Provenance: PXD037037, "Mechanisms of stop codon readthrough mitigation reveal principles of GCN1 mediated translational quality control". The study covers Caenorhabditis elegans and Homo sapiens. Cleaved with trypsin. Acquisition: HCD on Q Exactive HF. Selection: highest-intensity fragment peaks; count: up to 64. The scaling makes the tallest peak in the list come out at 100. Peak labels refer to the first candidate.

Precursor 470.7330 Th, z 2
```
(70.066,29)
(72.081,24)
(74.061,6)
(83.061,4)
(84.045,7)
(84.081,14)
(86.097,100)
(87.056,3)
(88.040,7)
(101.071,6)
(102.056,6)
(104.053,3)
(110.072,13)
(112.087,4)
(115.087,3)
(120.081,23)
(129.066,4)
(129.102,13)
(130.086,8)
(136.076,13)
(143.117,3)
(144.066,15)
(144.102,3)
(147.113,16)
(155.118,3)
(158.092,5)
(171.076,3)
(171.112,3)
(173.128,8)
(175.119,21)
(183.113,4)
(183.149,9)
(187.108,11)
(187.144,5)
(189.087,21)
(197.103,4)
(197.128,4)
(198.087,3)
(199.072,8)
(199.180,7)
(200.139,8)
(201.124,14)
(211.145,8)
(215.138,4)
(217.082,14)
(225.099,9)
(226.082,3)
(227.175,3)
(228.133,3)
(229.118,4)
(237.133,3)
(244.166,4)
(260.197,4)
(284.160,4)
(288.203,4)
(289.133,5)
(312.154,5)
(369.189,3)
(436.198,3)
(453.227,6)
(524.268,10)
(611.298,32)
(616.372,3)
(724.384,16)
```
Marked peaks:
y_1: 175.119
y_3: 453.227
y_4: 524.268
y_5: 611.298
y_6: 724.384
b_2: 217.082
y_1-NH3: 158.092
y_2-NH3: 289.133
y_3-NH3: 436.198
b_2-H2O: 199.072
b_3-H2O: 312.154
a_1: 88.040
a_2: 189.087
LS-CO internal: 173.128
LS-H2O internal: 183.113
TL-CO internal: 187.144
TL-H2O internal: 197.128
LS internal: 201.124
TL internal: 215.138
imm T: 74.061
imm L/I: 86.097
imm M: 104.053
imm R-NH3: 112.087
imm F: 120.081
Peptide: DTLSAFMR
Confidence in the match: confident
Lower-ranked matches: none
Monoisotopic mass: 939.4484 Da; Explained intensity: 53%; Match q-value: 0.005; Protein match: U5 small nuclear ribonucleoprotein 200 kDa helicase (snrp-200, Q9U2G0); Protein's organism: Caenorhabditis elegans; Observed mass: 939.451 Da